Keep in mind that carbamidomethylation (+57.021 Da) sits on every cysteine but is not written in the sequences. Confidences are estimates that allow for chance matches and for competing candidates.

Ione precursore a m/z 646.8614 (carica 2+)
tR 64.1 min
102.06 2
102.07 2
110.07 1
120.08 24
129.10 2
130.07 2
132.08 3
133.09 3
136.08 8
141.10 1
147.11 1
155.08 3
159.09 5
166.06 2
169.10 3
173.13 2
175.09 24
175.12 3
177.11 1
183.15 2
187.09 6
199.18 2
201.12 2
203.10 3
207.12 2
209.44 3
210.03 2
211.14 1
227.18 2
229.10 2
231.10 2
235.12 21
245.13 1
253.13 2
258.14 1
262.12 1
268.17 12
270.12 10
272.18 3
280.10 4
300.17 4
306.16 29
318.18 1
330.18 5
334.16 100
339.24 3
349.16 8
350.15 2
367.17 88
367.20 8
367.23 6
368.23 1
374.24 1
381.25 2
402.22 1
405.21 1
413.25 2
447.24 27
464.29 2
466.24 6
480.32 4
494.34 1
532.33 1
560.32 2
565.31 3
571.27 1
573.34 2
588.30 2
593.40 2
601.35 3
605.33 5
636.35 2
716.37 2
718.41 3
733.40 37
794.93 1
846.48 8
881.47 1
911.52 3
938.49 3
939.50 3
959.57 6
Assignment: FWILPAVVPHN - confident, 99%
Formula: C65H93N15O13 | Theoretical neutral mass: 1291.7077 Da | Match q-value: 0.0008 | Observed mass: 1291.708 Da | Order taken from the database: F1-W2, H10-N11
Marked peaks: 110.07 = immonium H; 120.08 = immonium F; 141.10 = internal-PA-CO; 159.09 = immonium W; 169.10 = internal-PA; 183.15 = internal-LP-CO; 199.18 = internal-IL-CO; 207.12 = internal-PH-CO; 211.14 = internal-LP; 227.18 = internal-IL; 235.12 = internal-PH; 268.17 = internal-PAV; 270.12 = y2; 272.18 = internal-WI-CO; 300.17 = internal-WI; 306.16 = a2; 334.16 = b2; 349.16 = y3-H2O; 350.15 = y3-NH3; 367.17 = y3; 367.20 = y7^2; 367.23 = internal-PAVV; 381.25 = internal-LPAV; 413.25 = internal-WIL; 447.24 = b3; 464.29 = internal-PAVVP; 466.24 = y4; 532.33 = a4; 560.32 = b4; 565.31 = y5; 601.35 = internal-PAVVPH; 636.35 = y6; 716.37 = y7-NH3; 733.40 = y7; 846.48 = y8; 959.57 = y9

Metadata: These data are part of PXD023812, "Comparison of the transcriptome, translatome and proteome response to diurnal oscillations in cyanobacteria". The sample was sourced from Synechocystis sp. PCC 6803 substr. GT-I. Sample details: strain: PCC 6803 substrain GT-I; material: cells; medium: BG-11; setting: turbidostat photobioreactor, artificial day-night light regime, 7% CO2. Digestion of the proteins employed trypsin. The spectra come from Q Exactive HF, and fragmentation was by HCD.